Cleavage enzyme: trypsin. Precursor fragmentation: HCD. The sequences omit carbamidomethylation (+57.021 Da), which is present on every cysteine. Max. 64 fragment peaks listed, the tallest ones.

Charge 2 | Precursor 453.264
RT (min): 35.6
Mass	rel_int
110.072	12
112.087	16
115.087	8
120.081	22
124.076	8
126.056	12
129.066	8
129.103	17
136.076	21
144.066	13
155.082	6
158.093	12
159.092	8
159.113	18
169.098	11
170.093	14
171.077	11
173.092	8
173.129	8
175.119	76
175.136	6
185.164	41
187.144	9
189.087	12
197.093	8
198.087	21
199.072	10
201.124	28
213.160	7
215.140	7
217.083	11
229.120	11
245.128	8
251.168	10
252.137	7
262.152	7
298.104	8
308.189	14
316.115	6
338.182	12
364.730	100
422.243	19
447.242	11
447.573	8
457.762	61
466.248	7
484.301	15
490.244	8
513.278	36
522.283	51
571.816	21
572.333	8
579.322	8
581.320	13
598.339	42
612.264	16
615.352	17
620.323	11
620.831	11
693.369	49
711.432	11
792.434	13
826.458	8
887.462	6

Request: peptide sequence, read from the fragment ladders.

For precursor m/z 453.264 and charge 2+: neutral mass 904.513 Da.

y series, C-terminal end first, starting from the mass of water plus a proton (19.018):
y1 175.119: +156.101 = R
y2 338.182: +163.063 = Y
y3 466.248: +128.066 = Q
y4 579.322: +113.074 = L/I
y5 693.369: +114.047 = N
y6 792.434: +99.065 = V
Last y ion to MH+: 113.09 = L/I

Peptide match LVNLQYR; calc. mass 904.513 Da. The mass differences alone cannot distinguish L from I.

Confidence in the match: 99%
Ion assignments: 175.119 (y1 +R), 338.182 (y2 +Y), 466.248 (y3 +Q), 579.322 (y4 +L), 693.369 (y5 +N), 792.434 (y6 +V), 213.160 (b2 +LV), 158.093 (y1-NH3), 185.164 (a2), 112.087 (immonium R-NH3), 136.076 (immonium Y)